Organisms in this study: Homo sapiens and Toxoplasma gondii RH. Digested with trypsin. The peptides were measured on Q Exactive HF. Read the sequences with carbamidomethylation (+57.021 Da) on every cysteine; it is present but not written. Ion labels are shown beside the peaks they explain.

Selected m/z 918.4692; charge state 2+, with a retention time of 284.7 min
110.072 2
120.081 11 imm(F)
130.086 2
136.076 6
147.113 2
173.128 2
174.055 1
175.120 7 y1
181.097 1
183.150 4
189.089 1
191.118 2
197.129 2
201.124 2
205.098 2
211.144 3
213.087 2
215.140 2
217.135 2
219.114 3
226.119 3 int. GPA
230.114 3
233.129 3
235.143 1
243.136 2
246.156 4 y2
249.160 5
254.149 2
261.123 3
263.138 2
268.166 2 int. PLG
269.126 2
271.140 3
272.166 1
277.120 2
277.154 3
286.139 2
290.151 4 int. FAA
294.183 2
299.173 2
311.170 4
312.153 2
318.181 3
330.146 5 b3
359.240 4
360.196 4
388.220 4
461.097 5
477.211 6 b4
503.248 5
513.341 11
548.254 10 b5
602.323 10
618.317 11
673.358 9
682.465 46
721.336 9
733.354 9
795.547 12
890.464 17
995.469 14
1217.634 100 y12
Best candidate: (-17.03)-QAFFAAPLGGFQGPAFAR, good
Calculated monoisotopic mass: 1834.9155 Da | Precursor mass error: +4.5 ppm | Matched intensity: 37% | Backbone bonds with an ion: 6 of 17 | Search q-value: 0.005 | Protein match: Uncharacterized protein (BN1205_055370, B9QIL7) | Residues: 863-880 | Organism: Toxoplasma gondii